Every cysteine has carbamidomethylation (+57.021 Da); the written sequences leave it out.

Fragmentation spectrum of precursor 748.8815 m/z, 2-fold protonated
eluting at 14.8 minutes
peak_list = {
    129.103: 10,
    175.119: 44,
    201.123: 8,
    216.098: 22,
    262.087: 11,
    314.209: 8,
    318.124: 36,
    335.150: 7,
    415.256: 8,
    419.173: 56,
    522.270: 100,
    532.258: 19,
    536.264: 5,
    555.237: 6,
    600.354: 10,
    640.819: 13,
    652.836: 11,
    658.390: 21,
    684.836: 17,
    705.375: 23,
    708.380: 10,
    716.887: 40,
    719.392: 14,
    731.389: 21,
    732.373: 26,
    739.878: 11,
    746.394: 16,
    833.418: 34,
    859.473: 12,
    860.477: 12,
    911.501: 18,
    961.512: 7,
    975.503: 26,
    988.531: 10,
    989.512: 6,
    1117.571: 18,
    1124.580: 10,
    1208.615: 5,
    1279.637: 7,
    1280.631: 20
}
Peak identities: y4 at 522.270, y1 at 175.119, precursor-CH4SO^2 at 716.887, y7 at 833.418, int. PM(+15.99)YKPV at 732.373, b8 at 975.503, b8-CH4SO at 911.501, y11^2 at 684.836, b7 at 860.477, precursor-H2O^2 at 739.878, y11-CH4SO^2 at 652.836, y9 at 1124.580, b5-CH4SO at 600.354, y8 at 961.512, b4 at 536.264
Best match: KPM(+15.99)YKPVDPYSR
Confidence: confident, 99%
Molecular formula: C68H105N17O19S
Monoisotopic mass: 1495.7493 Da
Explained intensity: 49%
Bonds covered: 7 of 11
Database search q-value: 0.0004
Protein match: Double-stranded RNA-binding protein Staufen homolog 1 (STAU1, O95793)
Position in protein: 87-98
Measured neutral mass: 1495.748 Da
Order not shown by the fragments: P2-M3, P6-V7, P9-S11

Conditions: The sample was sourced from Homo sapiens. Conditions of this sample: strain: HepG2; material: cell lysate; extract: biotinylated RNA probe streptavidin pull-down; fraction: gel band 04. Enzyme used for proteolysis: trypsin. Tandem mass spectra were obtained on Orbitrap Fusion Lumos.